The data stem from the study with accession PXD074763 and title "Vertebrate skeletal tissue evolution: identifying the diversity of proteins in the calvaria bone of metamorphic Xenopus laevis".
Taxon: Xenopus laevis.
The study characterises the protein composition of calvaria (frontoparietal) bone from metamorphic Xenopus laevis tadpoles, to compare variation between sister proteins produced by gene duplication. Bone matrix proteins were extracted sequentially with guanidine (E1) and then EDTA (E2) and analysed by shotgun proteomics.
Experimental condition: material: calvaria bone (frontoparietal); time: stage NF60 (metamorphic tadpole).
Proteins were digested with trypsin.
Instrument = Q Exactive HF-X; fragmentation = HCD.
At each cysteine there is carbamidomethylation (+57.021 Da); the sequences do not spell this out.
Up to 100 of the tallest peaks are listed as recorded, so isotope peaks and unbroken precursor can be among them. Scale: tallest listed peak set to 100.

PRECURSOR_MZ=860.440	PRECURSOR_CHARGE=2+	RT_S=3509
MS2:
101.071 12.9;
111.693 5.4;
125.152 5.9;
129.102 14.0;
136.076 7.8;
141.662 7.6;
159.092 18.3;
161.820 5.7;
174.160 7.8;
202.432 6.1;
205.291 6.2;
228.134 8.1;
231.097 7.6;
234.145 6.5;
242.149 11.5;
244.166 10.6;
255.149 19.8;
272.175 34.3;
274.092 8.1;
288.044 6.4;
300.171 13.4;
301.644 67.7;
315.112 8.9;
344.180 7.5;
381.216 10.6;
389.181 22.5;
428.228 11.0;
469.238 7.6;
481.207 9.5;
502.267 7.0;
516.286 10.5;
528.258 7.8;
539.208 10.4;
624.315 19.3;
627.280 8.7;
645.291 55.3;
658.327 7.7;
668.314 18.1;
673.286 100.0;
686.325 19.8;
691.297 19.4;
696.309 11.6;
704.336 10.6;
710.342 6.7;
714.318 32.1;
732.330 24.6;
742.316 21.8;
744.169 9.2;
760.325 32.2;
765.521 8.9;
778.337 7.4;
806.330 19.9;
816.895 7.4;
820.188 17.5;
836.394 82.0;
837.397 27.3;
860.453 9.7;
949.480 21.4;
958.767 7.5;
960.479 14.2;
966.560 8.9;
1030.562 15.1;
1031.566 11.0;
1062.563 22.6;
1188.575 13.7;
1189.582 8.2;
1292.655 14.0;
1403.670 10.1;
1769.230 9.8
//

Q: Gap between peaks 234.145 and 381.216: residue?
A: The difference is 147.071, which corresponds to phenylalanine (F), residue mass 147.068.

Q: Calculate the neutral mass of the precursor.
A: 1718.865 Da, found by subtracting 1.00728 from the m/z and multiplying the difference by 2.

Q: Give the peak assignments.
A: y2 +SK (234.145) | y3 +F (381.216) | y5 +GW (624.315) | y7 +PD (836.394) | y8 +I (949.480) | y9 +I (1062.563) | y11 +TE (1292.655) | b2 +WL (300.171) | b3 +Q (428.228) | b5 +TE (658.327) | y1-H2O (129.102) | a2 (272.175) | internal TEI (344.180) | imm(Q) (101.071) | imm(W) (159.092) | y7 isotope (837.397)

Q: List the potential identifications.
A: WLQTEIIPDGWFSK
Estimated confidence: 0.99
Also possible: none close

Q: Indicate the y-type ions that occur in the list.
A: y2, y3, y5, y7, y8, y9 and y11.